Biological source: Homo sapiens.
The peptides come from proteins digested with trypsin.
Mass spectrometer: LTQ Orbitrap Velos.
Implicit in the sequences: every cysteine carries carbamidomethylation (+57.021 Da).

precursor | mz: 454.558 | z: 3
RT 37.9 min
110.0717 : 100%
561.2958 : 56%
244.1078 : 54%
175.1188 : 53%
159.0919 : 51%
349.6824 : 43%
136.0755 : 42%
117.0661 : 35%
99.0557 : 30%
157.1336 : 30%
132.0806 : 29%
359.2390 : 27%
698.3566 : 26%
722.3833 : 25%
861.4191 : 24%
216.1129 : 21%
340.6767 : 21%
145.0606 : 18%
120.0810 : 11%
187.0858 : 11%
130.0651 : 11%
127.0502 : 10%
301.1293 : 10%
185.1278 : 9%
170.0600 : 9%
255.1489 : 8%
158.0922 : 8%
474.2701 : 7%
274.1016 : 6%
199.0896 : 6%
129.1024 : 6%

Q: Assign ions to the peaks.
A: 175.1188 -> y(1) +R | 359.2390 -> y(3) +AI | 474.2701 -> y(4) +D | 561.2958 -> y(5) +S | 698.3566 -> y(6) +H | 349.6824 -> y(6)^2+ | 861.4191 -> y(7) +Y | 145.0606 -> b(2) +GS | 158.0922 -> y(1)-NH3 | 340.6767 -> y(6)-H2O^2+ | 127.0502 -> b(2)-H2O | 117.0661 -> a(2) | 157.1336 -> int(AI-CO) | 185.1278 -> int(AI) | 216.1129 -> int(GW-CO) | 244.1078 -> int(GW) | 274.1016 -> int(SDA) | 301.1293 -> int(YH) | 110.0717 -> immonium H | 136.0755 -> immonium Y | 159.0919 -> immonium W

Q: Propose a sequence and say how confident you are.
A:
1) GSGWLYHSDAIR (prob. 0.99)

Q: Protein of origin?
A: Plakophilin-1 (PKP1, Q13835), residues 539 to 550.

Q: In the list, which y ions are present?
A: y1, y3, y4, y5, y6 and y7.

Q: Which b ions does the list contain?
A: b2.

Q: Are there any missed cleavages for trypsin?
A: Count: 0.